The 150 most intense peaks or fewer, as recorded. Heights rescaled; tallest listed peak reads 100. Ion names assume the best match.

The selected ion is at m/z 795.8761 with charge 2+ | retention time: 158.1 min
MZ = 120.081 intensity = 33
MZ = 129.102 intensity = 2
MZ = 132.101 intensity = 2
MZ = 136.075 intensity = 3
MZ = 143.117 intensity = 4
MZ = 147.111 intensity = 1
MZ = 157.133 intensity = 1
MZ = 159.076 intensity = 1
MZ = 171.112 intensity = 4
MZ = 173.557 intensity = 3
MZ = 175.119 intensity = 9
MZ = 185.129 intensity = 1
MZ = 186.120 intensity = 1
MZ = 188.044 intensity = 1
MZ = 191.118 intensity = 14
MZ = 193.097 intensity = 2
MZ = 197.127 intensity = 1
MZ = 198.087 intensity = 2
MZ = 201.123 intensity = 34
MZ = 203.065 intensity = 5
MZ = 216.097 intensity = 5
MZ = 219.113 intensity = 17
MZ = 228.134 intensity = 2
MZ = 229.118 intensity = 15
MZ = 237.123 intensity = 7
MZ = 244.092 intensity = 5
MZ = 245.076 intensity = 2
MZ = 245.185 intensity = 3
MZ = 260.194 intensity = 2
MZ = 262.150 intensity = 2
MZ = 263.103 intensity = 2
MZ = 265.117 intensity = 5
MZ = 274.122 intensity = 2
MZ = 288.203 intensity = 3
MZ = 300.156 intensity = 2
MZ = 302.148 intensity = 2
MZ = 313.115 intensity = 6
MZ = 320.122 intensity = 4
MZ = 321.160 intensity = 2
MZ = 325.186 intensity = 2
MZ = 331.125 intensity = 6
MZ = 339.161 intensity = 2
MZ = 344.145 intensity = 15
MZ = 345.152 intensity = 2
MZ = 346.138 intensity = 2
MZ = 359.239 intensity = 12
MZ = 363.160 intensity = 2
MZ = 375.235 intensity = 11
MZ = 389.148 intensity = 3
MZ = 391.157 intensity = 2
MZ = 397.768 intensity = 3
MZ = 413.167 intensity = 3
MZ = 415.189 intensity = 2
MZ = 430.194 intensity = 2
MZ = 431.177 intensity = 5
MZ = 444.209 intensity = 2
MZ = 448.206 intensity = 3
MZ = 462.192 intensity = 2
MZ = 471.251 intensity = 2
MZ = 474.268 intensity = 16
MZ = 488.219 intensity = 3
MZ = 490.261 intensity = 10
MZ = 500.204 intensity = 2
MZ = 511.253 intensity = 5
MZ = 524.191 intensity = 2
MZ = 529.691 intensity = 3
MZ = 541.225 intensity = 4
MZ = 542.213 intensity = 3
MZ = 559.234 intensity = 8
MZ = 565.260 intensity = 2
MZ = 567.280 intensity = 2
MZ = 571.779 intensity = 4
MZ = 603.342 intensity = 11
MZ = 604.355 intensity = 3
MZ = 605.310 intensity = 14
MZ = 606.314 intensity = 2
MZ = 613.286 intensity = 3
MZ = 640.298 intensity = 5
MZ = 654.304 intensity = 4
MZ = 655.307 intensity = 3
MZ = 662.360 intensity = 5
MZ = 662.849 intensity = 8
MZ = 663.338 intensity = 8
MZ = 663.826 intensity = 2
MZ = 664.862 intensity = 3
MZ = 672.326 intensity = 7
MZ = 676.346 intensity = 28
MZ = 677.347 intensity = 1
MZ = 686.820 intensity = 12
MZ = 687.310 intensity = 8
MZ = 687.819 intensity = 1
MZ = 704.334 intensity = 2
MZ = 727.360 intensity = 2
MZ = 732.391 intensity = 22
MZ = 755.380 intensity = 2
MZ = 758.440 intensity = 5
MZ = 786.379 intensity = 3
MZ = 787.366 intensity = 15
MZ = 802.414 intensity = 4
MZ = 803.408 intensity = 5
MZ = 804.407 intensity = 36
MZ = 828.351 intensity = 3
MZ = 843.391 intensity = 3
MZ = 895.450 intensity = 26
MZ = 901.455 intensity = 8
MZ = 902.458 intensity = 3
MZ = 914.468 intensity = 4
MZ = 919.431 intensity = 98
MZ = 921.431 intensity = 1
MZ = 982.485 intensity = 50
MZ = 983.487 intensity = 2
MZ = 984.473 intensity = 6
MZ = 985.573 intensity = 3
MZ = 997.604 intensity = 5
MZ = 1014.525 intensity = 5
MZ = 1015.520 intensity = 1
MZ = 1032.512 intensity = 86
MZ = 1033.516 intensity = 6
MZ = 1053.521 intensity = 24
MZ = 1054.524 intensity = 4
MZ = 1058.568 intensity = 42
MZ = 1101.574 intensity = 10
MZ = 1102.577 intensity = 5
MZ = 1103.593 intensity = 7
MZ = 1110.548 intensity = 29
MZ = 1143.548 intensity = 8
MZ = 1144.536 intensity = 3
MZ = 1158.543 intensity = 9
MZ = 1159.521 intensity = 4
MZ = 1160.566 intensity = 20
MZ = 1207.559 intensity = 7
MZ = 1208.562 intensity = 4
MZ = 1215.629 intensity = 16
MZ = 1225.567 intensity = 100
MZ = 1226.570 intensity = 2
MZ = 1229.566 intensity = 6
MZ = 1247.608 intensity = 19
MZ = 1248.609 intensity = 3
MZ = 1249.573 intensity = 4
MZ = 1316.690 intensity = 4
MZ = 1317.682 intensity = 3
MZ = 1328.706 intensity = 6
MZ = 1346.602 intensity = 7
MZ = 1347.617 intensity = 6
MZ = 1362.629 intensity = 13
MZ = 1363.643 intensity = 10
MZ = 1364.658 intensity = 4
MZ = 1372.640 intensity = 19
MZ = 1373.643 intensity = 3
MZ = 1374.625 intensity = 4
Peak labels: 175.119 = y1 | 288.203 = y2 | 359.239 = y3 | 474.268 = y4 | 605.310 = y5 | 676.346 = y6 | 804.407 = y7 | 919.431 = y8 | 1032.512 = y9 | 1160.566 = y10 | 1247.608 = y11 | 1362.629 = y12 | 229.118 = b2 | 344.145 = b3 | 431.177 = b4 | 559.234 = b5 | 672.326 = b6 | 1143.548 = y10-17 | 571.779 = y10-18^2 | 413.167 = b4-18 | 541.225 = b5-18 | 542.213 = b5-17 | 654.304 = b6-18 | 201.123 = a2 | 787.366 = parent-17^2 | 157.133 = int. AL-28 | 185.129 = int. AL | 198.087 = int. SQ-18 | 203.065 = int. DS | 216.097 = int. SQ | 244.092 = int. DQ | 300.156 = int. DAL | 313.115 = int. DSQ-18 | 331.125 = int. DSQ | 389.148 = int. AMDA | 444.209 = int. IDSQ | 345.152 = b3 M+1 | 606.314 = y5 M+1 | 655.307 = b6-18 M+1 | 677.347 = y6 M+1 | 1033.516 = y9 M+1 | 1248.609 = y11 M+1 | 1363.643 = y12 M+1
Peptide: DIDSQLDQAMDALR
Certainty: 0.99
Modified residues: none
Chemical formula: C64H107N19O26S
Calculated monoisotopic mass: 1589.7355 Da
Mass error: +1.3 ppm
Bonds covered: 12 of 13
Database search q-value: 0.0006
Protein: Energy-dependent translational throttle protein EttA (ettA, A0A0V8RSY7)
Position in protein: 138-151
Organism: Schaalia odontolytica
Order taken from the database: D1-I2

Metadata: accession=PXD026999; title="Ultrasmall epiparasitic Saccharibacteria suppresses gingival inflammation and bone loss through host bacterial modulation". Source organism: Schaalia odontolytica. Recorded for this sample: material: cell wall; medium: brain heart infusion (BHI) broth; time: 24 h growth; extract: mutanolysin-released cell wall proteins. Enzyme: trypsin. Instrument: Orbitrap Fusion.